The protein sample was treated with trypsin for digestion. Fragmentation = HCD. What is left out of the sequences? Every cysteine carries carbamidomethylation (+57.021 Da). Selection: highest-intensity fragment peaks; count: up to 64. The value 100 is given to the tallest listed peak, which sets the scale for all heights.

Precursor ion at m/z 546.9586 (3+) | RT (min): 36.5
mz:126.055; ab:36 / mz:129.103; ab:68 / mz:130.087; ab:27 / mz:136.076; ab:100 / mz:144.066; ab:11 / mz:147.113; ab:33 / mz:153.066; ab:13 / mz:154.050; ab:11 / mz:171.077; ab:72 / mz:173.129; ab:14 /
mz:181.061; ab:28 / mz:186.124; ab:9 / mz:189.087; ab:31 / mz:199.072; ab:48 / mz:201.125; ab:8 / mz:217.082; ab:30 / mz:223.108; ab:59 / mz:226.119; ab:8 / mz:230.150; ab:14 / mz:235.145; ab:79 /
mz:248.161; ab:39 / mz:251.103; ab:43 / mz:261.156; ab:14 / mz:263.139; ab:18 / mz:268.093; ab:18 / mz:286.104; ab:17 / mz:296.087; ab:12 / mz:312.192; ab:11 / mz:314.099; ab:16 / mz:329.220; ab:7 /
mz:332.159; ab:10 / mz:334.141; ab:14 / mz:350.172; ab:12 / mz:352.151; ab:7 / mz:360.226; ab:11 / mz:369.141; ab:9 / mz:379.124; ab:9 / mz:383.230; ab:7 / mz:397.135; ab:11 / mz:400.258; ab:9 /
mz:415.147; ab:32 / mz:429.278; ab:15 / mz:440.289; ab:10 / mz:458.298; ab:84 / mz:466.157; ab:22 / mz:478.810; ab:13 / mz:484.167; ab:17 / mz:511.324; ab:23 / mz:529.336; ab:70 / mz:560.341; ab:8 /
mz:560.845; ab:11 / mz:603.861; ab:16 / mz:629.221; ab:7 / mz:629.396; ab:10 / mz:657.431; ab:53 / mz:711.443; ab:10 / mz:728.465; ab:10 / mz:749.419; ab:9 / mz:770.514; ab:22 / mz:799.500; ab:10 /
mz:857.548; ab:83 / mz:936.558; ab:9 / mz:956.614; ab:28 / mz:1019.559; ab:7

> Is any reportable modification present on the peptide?
No reportable modification.

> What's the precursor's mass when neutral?
First m/z − 1.00728, then × 3: 1637.854 Da.

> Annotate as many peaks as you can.
y_1-H2O: 129.103
y_1-NH3: 130.087
immonium Y: 136.076
y_1: 147.113
SL-CO internal: 173.129
a_2: 189.087
b_2-H2O: 199.072
SL internal: 201.125
b_2: 217.082
SY-CO internal: 223.108
y_2-H2O: 230.150
YV-CO internal: 235.145
y_2: 248.161
SY internal: 251.103
YV internal: 263.139
PLT internal: 312.192
b_3-H2O: 314.099
y_6^2: 329.220
SYV-H2O internal: 332.159
TSY-H2O internal: 334.141
SYV internal: 350.172
TSY internal: 352.151
APLT internal: 383.230
SLKA internal: 400.258
b_4-H2O: 415.147
y_8^2: 429.278
y_4-H2O: 440.289
y_4: 458.298
y_9^2: 478.810
y_5-H2O: 511.324
y_5: 529.336
y_10^2: 560.341
y_10^2 13C: 560.845
y_11^2: 603.861
y_6: 657.431
y_7: 770.514
y_8: 857.548
y_9: 956.614

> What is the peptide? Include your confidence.
ESDTSYVSLKAPLTK, probability 99%

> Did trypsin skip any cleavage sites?
1, located after K10.

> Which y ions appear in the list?
y1, y2, y4, y5, y6, y7, y8, y9, y10 and y11.